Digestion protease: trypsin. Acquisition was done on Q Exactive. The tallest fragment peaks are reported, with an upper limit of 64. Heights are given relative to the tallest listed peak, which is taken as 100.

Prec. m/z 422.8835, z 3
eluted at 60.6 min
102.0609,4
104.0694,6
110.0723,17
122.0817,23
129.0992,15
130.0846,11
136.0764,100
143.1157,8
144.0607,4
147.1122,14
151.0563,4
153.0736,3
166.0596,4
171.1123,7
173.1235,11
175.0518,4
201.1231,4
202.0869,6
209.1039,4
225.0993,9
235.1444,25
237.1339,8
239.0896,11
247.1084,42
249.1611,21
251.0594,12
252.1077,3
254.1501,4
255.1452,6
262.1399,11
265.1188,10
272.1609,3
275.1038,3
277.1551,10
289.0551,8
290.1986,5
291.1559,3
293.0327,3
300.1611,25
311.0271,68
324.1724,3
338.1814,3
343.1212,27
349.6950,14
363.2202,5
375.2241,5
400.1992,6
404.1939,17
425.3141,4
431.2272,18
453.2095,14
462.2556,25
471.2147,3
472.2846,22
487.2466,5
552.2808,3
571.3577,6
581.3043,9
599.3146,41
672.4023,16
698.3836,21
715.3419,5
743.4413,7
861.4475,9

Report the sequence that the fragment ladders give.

The neutral mass calculated from the precursor m/z 422.8835 and charge 3+ is 1265.629 Da.

y series, read from the C-terminus, beginning at water plus a proton (19.018):
y1 147.1122: +128.0944 = K
y2 262.1399: +115.0277 = D
y3 375.2241: +113.0842 = L/I
y4 462.2556: +87.0315 = S
y5 599.3146: +137.0590 = H
y6 698.3836: +99.0690 = V
y7 861.4475: +163.0639 = Y
The last y ion falls 405.19 short of MH+, which corresponds to an open gap

The steps fix [405.19]YVHSLDK, where a mass stands for residues that they leave open. Read L as L or I.

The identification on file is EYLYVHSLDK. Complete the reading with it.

EYL weighs 405.190, for the gap of 405.19.
Calculated mass 1265.629 Da; observed 1265.629 Da.

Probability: 0.99
Marked peaks: imm. H at 110.0723 | y1-NH3 at 130.0846 | imm. Y at 136.0764 | y1 at 147.1122 | int SL at 201.1231 | int HS at 225.0993 | int VH at 237.1339 | int YL-CO at 249.1611 | y2 at 262.1399 | a2 at 265.1188 | b2-H2O at 275.1038 | int YL at 277.1551 | y5-H2O^2 at 291.1559 | y5^2 at 300.1611 | int HSL at 338.1814 | y6^2 at 349.6950 | y3 at 375.2241 | int YVH at 400.1992 | y7^2 at 431.2272 | int HSLD at 453.2095 | y4 at 462.2556 | y5-H2O at 581.3043 | y5 at 599.3146 | y6 at 698.3836 | y7 at 861.4475